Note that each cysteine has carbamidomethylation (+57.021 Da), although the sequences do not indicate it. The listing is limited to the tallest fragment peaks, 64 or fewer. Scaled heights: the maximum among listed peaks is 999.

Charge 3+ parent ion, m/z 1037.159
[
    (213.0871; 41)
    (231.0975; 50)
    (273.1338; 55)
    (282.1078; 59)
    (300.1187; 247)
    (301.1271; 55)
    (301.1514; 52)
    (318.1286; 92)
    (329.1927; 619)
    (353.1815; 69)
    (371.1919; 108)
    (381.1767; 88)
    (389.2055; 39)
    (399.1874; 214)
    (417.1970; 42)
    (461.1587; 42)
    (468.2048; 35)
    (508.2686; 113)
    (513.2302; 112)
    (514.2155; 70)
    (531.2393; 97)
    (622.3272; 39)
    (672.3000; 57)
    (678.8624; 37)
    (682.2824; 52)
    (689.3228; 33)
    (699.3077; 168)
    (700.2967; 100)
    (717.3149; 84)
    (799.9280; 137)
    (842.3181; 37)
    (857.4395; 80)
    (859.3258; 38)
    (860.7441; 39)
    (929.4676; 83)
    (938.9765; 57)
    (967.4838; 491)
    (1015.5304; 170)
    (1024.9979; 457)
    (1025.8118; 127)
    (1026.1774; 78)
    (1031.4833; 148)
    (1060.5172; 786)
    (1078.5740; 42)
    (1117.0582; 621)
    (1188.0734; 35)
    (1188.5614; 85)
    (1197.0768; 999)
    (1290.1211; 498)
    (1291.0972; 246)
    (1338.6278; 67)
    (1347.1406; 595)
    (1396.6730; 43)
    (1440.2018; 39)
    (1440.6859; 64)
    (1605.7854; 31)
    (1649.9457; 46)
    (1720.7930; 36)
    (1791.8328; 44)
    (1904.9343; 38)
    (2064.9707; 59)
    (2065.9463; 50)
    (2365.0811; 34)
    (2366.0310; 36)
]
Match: ETSVNWCLADGYDLEILDGTRGTVDGPR
How sure: very high, 99%
Modifications: only the fixed ones | Elemental formula: C132H205N37O48S | Monoisotopic mass: 3108.4458 Da | Intensity explained: 83% | Bond coverage: 16 of 27 | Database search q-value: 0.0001 | Protein: Double-stranded RNA-specific adenosine deaminase (ADAR, P55265) | Residues: 1123-1150 | Order not fixed by the main ion series: E1-T2, L14-E15, L17-D18, G19-D25, G26-R28
Peak annotations:
- 213.0871: b2-H2O
- 231.0975: b2
- 273.1338: internal NW-CO
- 300.1187: b3-H2O
- 301.1271: internal NW
- 301.1514: internal SVN
- 318.1286: b3
- 329.1927: y3
- 389.2055: a4
- 399.1874: b4-H2O
- 417.1970: b4
- 461.1587: internal NWC
- 508.2686: y10²⁺
- 513.2302: b5-H2O
- 514.2155: b5-NH3
- 531.2393: b5
- 622.3272: y12²⁺
- 678.8624: y13²⁺
- 689.3228: a6
- 699.3077: b6-H2O
- 700.2967: b6-NH3
- 717.3149: b6
- 799.9280: y15²⁺
- 857.4395: y16²⁺
- 859.3258: b7-H2O
- 938.9765: y17²⁺
- 967.4838: y18²⁺
- 1015.5304: y10
- 1024.9979: y19²⁺
- 1031.4833: precursor-NH3³⁺
- 1060.5172: y20²⁺
- 1117.0582: y21²⁺
- 1188.0734: y22-H2O²⁺
- 1188.5614: y22-NH3²⁺
- 1197.0768: y22²⁺
- 1290.1211: y23²⁺
- 1338.6278: y24-NH3²⁺
- 1347.1406: y24²⁺
- 1396.6730: y25²⁺
- 1440.2018: y26²⁺

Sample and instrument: The analysed material came from Homo sapiens. Sample conditions: strain: HEK-293T; material: cells. The sample was digested using trypsin. The mass spectrometer used was Q Exactive, with HCD as the fragmentation method.